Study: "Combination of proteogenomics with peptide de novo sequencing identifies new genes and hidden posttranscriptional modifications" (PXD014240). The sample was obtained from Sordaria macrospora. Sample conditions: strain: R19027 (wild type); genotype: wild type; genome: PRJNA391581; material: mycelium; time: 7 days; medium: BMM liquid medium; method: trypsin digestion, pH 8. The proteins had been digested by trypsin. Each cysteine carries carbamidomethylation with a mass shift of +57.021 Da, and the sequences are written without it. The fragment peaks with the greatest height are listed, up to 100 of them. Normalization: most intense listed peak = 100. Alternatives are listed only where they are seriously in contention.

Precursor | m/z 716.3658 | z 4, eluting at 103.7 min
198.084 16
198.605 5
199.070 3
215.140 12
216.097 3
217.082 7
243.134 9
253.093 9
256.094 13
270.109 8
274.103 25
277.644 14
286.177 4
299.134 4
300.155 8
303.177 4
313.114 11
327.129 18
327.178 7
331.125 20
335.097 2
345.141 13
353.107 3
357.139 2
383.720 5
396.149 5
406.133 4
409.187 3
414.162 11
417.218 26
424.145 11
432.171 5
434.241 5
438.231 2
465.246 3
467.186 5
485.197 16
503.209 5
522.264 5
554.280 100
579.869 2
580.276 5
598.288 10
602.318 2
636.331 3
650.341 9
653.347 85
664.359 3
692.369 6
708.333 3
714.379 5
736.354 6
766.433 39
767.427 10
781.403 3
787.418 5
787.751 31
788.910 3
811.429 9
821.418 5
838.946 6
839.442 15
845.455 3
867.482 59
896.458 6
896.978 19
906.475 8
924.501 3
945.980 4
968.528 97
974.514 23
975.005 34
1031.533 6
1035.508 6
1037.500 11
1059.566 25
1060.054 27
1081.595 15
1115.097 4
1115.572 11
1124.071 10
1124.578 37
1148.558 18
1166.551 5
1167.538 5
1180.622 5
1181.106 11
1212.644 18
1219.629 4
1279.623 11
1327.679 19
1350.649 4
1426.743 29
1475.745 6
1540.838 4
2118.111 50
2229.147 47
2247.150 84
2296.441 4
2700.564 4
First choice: GTGDTAIEGLGVDHIVDMLTTLVHNQR
Probability correct: 99%
Chemical formula: C121H200N36O42S
Mass error: -0.0 ppm
Bond coverage: 20 of 26
From protein: Gylcosyl hydrolase 115 C-terminal domain-containing protein (SMACR_06373, A0A8S8ZMS3)
Precursor neutral mass: 2861.434 Da
Fragment assignments:
m/z 198.084: b3-H2O
m/z 199.070: int. DT-H2O
m/z 215.140: int. LT
m/z 216.097: b3
m/z 217.082: int. DT
m/z 243.134: int. IE
m/z 253.093: int. DH
m/z 256.094: int. TGD-H2O
m/z 274.103: int. TGD
m/z 277.644: y4++
m/z 286.177: int. TAI
m/z 300.155: int. IEG
m/z 303.177: y2
m/z 313.114: b4-H2O
m/z 327.178: y5++
m/z 331.125: b4
m/z 345.141: int. GDTA
m/z 383.720: y6++
m/z 414.162: b5-H2O
m/z 417.218: y3
m/z 432.171: b5
m/z 434.241: y7++
m/z 465.246: int. VDHI
m/z 485.197: b6-H2O
m/z 503.209: b6
m/z 554.280: y4
m/z 598.288: b7-H2O
m/z 653.347: y5
m/z 766.433: y6
m/z 787.418: y21+++
m/z 838.946: y14++
m/z 867.482: y7
m/z 896.458: y15++
m/z 968.528: y8
m/z 974.514: y17++
m/z 1059.566: y19++
m/z 1081.595: y9
m/z 1115.572: y20-NH3++
m/z 1124.071: y20++
m/z 1180.622: y21++
m/z 1212.644: y10
m/z 1327.679: y11
m/z 1426.743: y12
m/z 2118.111: y19
m/z 2229.147: y20-H2O
m/z 2247.150: y20